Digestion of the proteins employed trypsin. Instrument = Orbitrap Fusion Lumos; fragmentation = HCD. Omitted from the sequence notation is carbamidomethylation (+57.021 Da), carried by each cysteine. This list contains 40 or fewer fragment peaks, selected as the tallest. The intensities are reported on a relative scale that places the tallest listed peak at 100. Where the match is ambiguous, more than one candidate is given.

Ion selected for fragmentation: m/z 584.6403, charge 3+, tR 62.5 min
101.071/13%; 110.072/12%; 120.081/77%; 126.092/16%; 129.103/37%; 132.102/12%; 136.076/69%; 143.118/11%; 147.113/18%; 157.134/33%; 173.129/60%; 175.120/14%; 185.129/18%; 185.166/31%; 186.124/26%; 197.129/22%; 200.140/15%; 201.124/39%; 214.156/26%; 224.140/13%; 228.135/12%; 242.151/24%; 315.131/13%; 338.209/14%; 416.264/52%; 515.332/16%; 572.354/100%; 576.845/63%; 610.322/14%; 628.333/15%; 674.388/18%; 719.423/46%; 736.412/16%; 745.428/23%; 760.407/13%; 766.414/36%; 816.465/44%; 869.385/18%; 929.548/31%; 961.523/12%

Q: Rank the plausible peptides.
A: TVGEQLYNQFGVGLAR
P(correct): 0.99
Runners-up: none found

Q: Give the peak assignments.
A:
| m/z | ion |
|---|---|
| 572.354 | y6 |
| 120.081 | Imm-F |
| 136.076 | Imm-Y |
| 173.129 | a2 |
| 416.264 | y4 |
| 719.423 | y7 |
| 201.124 | b2 |
| 157.134 | int LA-CO |
| 214.156 | int QL-CO |
| 242.151 | int QL |
| 185.129 | int LA |
| 515.332 | y5 |
| 628.333 | b6 |
| 610.322 | b6-H2O |
| 175.120 | y1 |
| 315.131 | int GEQ |
| 101.071 | Imm-Q |
| 961.523 | y9 |

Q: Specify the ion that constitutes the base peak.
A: Peak at m/z 572.354, assigned y6: the last 6 residues (GVGLAR), charge 1+.